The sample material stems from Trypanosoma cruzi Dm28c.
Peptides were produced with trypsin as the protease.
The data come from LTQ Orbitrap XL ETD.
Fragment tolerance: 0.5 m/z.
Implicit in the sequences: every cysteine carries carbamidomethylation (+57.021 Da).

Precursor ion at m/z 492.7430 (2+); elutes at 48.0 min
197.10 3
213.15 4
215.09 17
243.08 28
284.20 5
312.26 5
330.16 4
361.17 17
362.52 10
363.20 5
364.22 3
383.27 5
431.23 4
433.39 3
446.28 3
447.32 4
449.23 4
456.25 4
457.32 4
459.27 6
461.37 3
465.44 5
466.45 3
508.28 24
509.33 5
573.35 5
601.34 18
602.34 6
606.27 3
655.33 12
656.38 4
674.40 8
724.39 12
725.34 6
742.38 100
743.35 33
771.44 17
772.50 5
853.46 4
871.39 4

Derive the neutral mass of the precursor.
The calculation (m/z − 1.00728) × 2 returns 983.471 Da.

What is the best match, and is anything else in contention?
{"LESFFGER": "99%"}

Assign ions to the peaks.
y6 at 742.38 | y6 isotope at 743.35 | b2 at 243.08 | y4 at 508.28 | a2 at 215.09 | y3 at 361.17 | y6-H2O at 724.39 | y5 at 655.33 | b4-H2O at 459.27 | y4 isotope at 509.33 | b3-H2O at 312.26 | y7-H2O at 853.46 | y5 isotope at 656.38 | a4 at 449.23 | b3 at 330.16 | y7 at 871.39 | b5-H2O at 606.27